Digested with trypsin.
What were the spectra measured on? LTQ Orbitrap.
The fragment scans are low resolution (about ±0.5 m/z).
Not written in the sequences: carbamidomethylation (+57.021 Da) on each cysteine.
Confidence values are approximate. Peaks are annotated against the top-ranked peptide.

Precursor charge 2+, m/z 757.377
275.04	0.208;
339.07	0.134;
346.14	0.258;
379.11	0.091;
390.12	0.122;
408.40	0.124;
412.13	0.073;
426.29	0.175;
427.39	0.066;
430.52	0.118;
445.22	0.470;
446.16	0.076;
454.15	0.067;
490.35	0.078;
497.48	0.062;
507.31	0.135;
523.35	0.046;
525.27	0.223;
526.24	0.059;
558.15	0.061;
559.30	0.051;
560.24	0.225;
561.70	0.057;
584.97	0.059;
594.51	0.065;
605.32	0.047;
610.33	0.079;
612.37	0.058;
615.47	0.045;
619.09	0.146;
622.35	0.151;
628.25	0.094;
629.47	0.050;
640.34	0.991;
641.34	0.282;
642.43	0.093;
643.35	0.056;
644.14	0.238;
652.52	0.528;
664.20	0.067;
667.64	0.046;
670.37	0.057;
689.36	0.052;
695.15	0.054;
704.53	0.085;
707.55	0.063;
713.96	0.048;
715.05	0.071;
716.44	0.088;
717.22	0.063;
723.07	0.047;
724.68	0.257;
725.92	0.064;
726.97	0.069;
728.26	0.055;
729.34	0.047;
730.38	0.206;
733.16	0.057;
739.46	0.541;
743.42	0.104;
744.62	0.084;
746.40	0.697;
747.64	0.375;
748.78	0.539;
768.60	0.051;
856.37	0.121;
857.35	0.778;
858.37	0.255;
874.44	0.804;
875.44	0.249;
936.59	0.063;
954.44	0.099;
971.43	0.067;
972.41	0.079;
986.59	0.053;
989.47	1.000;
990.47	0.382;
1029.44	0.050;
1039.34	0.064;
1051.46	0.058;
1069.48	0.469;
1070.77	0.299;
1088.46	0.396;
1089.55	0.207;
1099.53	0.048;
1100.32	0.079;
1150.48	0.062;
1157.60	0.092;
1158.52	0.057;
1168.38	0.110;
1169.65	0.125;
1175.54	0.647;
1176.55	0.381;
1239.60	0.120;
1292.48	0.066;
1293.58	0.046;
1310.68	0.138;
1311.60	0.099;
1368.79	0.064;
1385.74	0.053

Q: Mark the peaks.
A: 275.04 is y3 +AGK, 346.14 is y4 +A, 445.22 is y5 +V, 560.24 is y6 +D, 689.36 is y7 +E, 746.40 is y8 +G, 874.44 is y9 +Q, 989.47 is y10 +D, 1088.46 is y11 +V, 1175.54 is y12 +S, 652.52 is y13(2+) +K, 339.07 is b3 +(pyro)-QVK, 426.29 is b4 +S, 525.27 is b5 +V, 640.34 is b6 +D, 954.44 is b9 +QGE, 1069.48 is b10 +D, 1168.38 is b11 +V, 1239.60 is b12 +A, 1310.68 is b13 +A, 728.26 is y8-H2O, 856.37 is y9-H2O, 857.35 is y9-NH3, 971.43 is y10-H2O, 972.41 is y10-NH3, 1157.60 is y12-H2O, 1385.74 is y14-NH3, 507.31 is b5-H2O, 622.35 is b6-H2O, 1051.46 is b10-H2O, 1150.48 is b11-H2O, 612.37 is a6, 748.78 is p-H2O(2+), 427.39 is b4+i, 446.16 is y5+i, 526.24 is b5+i, 641.34 is b6+i, 858.37 is y9-NH3+i, 875.44 is y9+i, 990.47 is y10+i, 1089.55 is y11+i, 1176.55 is y12+i, 1311.60 is b13+i

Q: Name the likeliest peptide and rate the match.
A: (pyro)-QVKSVDQGEDVAAGK, very high, 99%

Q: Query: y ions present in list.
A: y3, y4, y5, y6, y7, y8, y9, y10, y11, y12 and y13.